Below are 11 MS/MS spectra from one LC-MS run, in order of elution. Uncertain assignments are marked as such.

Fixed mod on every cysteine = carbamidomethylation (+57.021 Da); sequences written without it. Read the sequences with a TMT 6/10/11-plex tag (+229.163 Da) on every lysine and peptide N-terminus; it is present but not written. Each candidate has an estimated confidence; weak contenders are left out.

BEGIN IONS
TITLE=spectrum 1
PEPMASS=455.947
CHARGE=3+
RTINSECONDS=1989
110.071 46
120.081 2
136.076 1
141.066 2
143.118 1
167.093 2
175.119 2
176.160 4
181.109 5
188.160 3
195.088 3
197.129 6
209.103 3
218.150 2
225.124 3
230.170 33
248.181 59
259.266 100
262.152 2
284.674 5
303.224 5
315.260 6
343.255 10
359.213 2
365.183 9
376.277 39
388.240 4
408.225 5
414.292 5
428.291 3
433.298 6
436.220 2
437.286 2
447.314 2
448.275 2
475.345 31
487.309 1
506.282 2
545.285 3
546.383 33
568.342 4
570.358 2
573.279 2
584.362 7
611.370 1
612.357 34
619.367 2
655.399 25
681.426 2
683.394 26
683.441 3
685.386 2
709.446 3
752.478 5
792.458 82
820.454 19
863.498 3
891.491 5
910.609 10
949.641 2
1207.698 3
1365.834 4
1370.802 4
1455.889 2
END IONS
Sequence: Q[-17.0265]LGTAHAVK
Confidence: 0.50
Alternatives: LQ[-17.0265]GTAHAVK (0.05)
Peak assignments for the leading candidate: Imm-H 110.071, intact tag 230.170, y1 376.277, y2 475.345, y3 546.383, a4 584.362, b4 612.357, a5 655.399, b5 683.394, y4 683.441, a6 792.458, b6 820.454, a7 863.498, b7 891.491, precursor 1365.834

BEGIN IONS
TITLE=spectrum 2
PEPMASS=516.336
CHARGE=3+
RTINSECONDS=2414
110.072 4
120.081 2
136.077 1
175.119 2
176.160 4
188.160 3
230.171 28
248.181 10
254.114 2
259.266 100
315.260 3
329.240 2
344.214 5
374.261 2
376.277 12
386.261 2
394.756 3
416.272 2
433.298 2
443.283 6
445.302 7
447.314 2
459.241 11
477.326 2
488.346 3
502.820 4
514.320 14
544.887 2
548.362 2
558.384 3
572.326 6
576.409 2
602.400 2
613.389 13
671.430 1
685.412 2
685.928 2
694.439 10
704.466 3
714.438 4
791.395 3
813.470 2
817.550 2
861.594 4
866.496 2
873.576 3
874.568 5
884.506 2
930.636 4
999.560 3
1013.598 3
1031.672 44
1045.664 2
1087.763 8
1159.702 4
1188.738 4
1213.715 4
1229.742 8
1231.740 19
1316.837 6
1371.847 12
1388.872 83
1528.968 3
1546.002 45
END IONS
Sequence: NDLIQKK picked at isotope +1
Confidence: 0.80
Alternatives: none in contention
Peak assignments: intact tag 230.171, b1 344.214, y1 376.277, b2 459.241, b3 572.326, b4 685.412, b5 813.470, y3 861.594, y5 1087.763, precursor 1546.002

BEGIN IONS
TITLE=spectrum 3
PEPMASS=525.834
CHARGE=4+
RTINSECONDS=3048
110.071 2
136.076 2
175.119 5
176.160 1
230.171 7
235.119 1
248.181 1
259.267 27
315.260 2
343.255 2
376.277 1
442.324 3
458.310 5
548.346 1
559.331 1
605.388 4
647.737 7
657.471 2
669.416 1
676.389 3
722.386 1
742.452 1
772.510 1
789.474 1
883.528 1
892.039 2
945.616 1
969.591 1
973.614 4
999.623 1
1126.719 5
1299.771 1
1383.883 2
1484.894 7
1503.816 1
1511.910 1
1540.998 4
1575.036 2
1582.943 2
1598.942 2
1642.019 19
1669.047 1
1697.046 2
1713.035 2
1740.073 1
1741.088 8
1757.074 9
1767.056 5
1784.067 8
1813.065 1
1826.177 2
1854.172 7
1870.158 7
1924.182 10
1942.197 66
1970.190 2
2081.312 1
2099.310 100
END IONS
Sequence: ISEGKPVKDVLAR picked at isotope +1
Confidence: 0.99
Alternatives: none in contention
Peak assignments: y1 175.119, intact tag 230.171, a1 315.260, b1 343.255, y4 458.310, b3 559.331, a5 945.616, b5 973.614, y8 1126.719, y10 1540.998, b9 1642.019, b10 1741.088, y12 1757.074, a11 1826.177, b11 1854.172, precursor 2099.310

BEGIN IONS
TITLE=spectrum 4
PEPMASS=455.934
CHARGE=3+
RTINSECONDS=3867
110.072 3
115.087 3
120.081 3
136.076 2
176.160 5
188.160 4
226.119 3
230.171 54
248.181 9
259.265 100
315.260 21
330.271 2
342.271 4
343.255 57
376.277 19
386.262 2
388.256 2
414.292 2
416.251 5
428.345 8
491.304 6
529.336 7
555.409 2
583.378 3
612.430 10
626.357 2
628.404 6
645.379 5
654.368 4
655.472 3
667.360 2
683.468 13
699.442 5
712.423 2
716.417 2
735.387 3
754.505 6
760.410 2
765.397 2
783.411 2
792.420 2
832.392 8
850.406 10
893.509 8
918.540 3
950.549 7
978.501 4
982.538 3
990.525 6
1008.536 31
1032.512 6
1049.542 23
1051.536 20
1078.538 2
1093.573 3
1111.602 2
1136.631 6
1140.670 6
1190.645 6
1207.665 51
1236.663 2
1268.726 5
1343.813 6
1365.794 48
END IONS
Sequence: WLVAPGDK plus a sodium ion in place of a proton (+21.982 Da), site not determined
Confidence: 0.40
Alternatives: none in contention
Peak assignments: intact tag 230.171, y1 376.277, a1 388.256, b1 416.251, b2 529.336, b3 628.404, y4 667.360, b4 699.442, y7 950.549, b7 990.525, precursor 1365.794

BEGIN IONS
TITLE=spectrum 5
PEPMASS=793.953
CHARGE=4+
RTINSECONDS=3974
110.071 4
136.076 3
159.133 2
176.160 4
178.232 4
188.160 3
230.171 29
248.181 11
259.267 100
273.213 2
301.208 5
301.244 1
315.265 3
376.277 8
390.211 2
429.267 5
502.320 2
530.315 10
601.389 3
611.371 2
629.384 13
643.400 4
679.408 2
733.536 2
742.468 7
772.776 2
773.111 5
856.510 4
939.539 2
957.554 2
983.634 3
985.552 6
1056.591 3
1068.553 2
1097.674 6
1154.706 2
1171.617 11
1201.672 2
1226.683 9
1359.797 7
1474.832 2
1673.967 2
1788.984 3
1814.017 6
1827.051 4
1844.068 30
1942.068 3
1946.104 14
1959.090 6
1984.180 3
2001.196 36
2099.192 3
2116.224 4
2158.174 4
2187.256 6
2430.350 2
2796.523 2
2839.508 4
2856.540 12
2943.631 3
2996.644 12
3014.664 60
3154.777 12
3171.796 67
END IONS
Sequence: AQTVINEAN[+0.9840]GLKDYVNSYKK
Confidence: 0.99
Alternatives: none in contention
Peak assignments: Imm-Y 136.076, intact tag 230.171, a1 273.213, b1 301.208, y1 376.277, b2 429.267, a3 502.320, b3 530.315, a4 601.389, y9^3+ 611.371, b4 629.384, N[+0.9840]GLK internal 643.400, y2 733.536, b5 742.468, y14^3+ 773.111, b6 856.510, a7 957.554, y4 983.634, b7 985.552, b8 1056.591, y5 1097.674, b9 1171.617, y7 1359.797, y8 1474.832, b13 1814.017, y11-18 1984.180

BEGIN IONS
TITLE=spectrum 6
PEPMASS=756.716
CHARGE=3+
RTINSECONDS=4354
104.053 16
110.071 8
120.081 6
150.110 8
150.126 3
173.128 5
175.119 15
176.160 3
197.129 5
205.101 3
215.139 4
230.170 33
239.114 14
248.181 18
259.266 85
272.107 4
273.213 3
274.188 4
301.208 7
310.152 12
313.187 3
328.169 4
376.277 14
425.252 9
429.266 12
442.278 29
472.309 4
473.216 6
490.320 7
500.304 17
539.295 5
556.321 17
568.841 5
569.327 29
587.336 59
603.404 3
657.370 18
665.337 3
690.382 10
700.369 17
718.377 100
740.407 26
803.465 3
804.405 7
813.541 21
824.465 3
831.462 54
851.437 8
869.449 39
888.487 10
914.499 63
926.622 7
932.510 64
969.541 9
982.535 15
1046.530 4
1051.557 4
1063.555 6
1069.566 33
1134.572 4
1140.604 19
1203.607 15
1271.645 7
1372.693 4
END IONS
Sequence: AQASMLTMASLEM[+15.9949]TNPAVR picked at isotope +1
Confidence: 0.99
Alternatives: none in contention
Peak assignments: Imm-M 104.053, y1 175.119, LT-18 internal 197.129, LT internal 215.139, intact tag 230.170, a1 273.213, y2 274.188, b1 301.208, y4-17 425.252, b2 429.266, y4 442.278, a3 472.309, b3 500.304, y5-17 539.295, y5 556.321, b4-18 569.327, b4 587.336, y6 657.370, a5 690.382, b5-18 700.369, b5 718.377, y7-64 740.407, a6 803.465, y7 804.405, b6 831.462, y8-64 869.449, b7-18 914.499, b7 932.510, y9-64 982.535, y9 1046.530, b8 1063.555, y10-64 1069.566, y11-64 1140.604, b10-18 1203.607, y12-64 1271.645, y13-64 1372.693

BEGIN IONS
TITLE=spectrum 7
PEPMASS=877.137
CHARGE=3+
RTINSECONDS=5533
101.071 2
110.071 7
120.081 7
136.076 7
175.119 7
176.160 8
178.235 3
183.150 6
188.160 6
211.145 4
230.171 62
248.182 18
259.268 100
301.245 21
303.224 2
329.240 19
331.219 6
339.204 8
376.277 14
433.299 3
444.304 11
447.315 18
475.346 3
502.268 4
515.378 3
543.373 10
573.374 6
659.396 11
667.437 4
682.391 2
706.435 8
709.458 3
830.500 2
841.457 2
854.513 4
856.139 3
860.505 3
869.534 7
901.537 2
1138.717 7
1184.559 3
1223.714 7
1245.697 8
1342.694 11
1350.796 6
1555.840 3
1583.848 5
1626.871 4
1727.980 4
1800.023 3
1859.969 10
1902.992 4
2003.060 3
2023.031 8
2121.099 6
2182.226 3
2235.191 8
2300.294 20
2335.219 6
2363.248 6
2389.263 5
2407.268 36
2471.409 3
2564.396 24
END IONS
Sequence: TLVYPGFPTDLQQPM[+15.9949]TALLTR and a sodium ion in place of a proton (+21.982 Da), position not fixed by the fragments
Confidence: 0.40
Alternatives: none in contention
Peak assignments: Imm-Q 101.071, Imm-F 120.081, Imm-Y 136.076, y1 175.119, intact tag 230.171, a1 303.224, b1 331.219, b2 444.304, a3 515.378, b3 543.373, y5 573.374, b4 706.435, y8-64 854.513, b6 860.505, y11-64 1223.714, b10 1342.694, a12 1555.840, b12 1583.848, y17-64 1859.969, y18-64 2023.031, y20-64 2235.191

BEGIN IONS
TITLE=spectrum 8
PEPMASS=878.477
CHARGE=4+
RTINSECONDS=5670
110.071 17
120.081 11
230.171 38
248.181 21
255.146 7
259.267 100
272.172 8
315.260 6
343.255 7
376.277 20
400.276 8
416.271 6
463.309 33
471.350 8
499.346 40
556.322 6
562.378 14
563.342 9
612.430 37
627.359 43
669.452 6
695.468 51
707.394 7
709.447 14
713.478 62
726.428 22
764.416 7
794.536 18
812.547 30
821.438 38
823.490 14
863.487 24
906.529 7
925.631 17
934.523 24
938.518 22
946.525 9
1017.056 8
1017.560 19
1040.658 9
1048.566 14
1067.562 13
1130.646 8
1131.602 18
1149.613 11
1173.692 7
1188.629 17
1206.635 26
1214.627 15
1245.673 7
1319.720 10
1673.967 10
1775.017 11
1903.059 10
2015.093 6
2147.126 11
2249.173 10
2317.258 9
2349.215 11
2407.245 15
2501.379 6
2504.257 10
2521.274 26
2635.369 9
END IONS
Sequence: IGVLTVLN[+0.9840]GTTDEETAKDIAM[+15.9949]HVAAVNPR
Confidence: 0.98
Alternatives: none in contention
Peak assignments: Imm-H 110.071, intact tag 230.171, y2-17 255.146, y2 272.172, a1 315.260, b1 343.255, b2 400.276, a3 471.350, b3 499.346, y5 556.322, b4 612.430, y6 627.359, b5-18 695.468, b5 713.478, y7 726.428, b6-18 794.536, b6 812.547, y8 863.487, b7 925.631, y9-64 946.525, y10-64 1017.560, b8 1040.658, y11-64 1130.646, y12-64 1245.673, y14-64 1673.967, y15-64 1775.017, y19-64 2249.173, b18 2317.258, y21-64 2407.245, b20 2501.379, y23-64 2635.369

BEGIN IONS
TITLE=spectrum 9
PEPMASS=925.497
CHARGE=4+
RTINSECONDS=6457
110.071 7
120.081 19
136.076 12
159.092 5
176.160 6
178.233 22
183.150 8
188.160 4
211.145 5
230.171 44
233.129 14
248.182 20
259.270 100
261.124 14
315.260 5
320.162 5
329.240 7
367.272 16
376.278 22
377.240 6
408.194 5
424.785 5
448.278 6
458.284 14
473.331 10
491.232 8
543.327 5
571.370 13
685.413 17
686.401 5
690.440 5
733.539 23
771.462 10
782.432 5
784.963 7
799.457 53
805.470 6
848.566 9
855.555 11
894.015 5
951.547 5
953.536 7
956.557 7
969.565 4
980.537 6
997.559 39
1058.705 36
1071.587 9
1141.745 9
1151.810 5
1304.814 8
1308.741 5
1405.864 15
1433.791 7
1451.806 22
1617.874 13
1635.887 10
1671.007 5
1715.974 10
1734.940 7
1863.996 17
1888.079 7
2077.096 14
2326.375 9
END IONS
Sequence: VELNNPTPYFTELTAFYTYM[+15.9949]PIN[+0.9840]KK
Confidence: 0.90
Alternatives: none in contention
Peak assignments: Imm-F 120.081, Imm-Y 136.076, intact tag 230.171, TAF internal 320.162, b1 329.240, y2^2+ 367.272, y1 376.278, PYF internal 408.194, y3^2+ 424.785, b2 458.284, b3 571.370, b4 685.413, y2 733.539, a5 771.462, b5-17 782.432, b5 799.457, y3 848.566, a7 969.565, b7-17 980.537, b7 997.559, y5 1058.705, y6-64 1141.745, y7-64 1304.814, y8-64 1405.864, y12-64 1888.079

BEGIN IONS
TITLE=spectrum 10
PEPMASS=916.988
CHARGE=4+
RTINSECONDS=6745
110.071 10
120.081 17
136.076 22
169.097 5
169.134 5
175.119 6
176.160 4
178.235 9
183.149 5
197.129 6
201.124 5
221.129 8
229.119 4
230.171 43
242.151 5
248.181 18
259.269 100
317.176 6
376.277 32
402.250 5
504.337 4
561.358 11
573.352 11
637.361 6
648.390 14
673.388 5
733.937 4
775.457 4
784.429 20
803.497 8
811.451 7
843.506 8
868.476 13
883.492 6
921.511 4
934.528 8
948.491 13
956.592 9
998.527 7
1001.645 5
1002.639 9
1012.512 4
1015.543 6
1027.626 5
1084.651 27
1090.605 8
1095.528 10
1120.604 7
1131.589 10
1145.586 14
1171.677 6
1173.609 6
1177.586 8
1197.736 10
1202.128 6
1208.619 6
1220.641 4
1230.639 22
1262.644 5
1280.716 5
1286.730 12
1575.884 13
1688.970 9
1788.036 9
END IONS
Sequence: ETLPDYM[+15.9949]IPAFWVTLNELPVTAN[+0.9840]GKVDR
Confidence: 0.80
Alternatives: none in contention
Peak assignments: Imm-F 120.081, Imm-Y 136.076, y1 175.119, intact tag 230.171, y5^2+ 402.250, b3 573.352, y5 803.497, b6 948.491, y8 1090.605, b7 1095.528, y9-18 1171.677, b8 1208.619, y20-17^2+ 1220.641, y10 1286.730

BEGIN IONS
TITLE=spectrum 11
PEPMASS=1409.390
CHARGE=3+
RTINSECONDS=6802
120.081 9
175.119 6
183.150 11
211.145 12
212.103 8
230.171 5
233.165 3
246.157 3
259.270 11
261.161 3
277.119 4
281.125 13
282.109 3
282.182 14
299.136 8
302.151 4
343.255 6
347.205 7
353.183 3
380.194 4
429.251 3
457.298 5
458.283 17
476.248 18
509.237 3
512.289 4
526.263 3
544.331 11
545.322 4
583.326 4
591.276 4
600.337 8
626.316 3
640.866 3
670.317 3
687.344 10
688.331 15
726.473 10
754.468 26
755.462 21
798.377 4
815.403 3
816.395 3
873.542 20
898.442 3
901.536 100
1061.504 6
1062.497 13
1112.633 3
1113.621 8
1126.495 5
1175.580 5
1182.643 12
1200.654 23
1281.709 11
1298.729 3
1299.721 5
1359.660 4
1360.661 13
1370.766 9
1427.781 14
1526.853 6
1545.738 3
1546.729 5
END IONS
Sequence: LNSPLFPN[+0.9840]SVAGVIFEPLAFTAVADGQIYM[+15.9949]QPNETAR picked at isotope +2
Confidence: 0.90
Alternatives: none in contention
Peak assignments: Imm-F 120.081, y1 175.119, PL-28 internal 183.150, PL internal 211.145, PN internal 212.103, intact tag 230.171, LF-28 internal 233.165, y2 246.157, LF internal 261.161, FE internal 277.119, NSP-18 internal 281.125, PLA internal 282.182, NSP internal 299.136, b1 343.255, y3 347.205, PLAF internal 429.251, b2 457.298, y4 476.248, b3 544.331, y6-17 670.317, y6 687.344, a5 726.473, b5 754.468, y7-17 798.377, y7 815.403, a6 873.542, y8-64 898.442, b6 901.536, y9-64 1061.504, b8 1113.621, b9-18 1182.643, b9 1200.654, b10-18 1281.709, b10 1299.721, y12-64 1359.660, y12-64 M+1 1360.661, b11 1370.766, b12 1427.781, b13 1526.853, y14-64 1545.738, y14-64 M+1 1546.729

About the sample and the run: Origin (species): Bacillus subtilis PY79. Sample conditions: strain: PY79; material: mature spores; extract: high pH reversed-phase peptide fraction; fraction: 6. Digestion of the proteins employed trypsin. MS/MS acquired on Orbitrap Fusion.